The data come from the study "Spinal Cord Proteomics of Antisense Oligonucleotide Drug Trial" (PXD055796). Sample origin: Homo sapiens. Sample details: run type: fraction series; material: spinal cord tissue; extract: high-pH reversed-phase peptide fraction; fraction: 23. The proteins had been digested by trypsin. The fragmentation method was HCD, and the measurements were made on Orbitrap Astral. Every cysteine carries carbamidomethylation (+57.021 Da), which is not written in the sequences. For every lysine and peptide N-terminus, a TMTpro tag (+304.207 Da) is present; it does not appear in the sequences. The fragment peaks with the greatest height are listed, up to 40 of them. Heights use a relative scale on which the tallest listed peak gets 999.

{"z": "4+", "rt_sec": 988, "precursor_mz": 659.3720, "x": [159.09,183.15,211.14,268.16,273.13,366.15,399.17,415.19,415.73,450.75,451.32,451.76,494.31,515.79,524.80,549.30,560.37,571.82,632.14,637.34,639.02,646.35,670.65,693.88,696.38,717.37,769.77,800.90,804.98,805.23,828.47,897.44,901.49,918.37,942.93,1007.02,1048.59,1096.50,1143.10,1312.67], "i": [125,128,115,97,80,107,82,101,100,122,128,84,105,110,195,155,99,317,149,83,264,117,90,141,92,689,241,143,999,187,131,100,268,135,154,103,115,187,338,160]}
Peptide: DPEALAQLMLSIPLTNDGK (prob. 0.90)
Formula: C104[13C]14H198N24[15N]4O36S
Error: -0.2 ppm
Share of listed intensity explained: 21%
Bond coverage: 4 of 18
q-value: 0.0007
Protein's organism: Homo sapiens
Matched peaks:
mz,ion
451.32,y1
515.79,y7-H2O^2+
524.80,y7^2+
717.37,b4
901.49,b6
1048.59,y7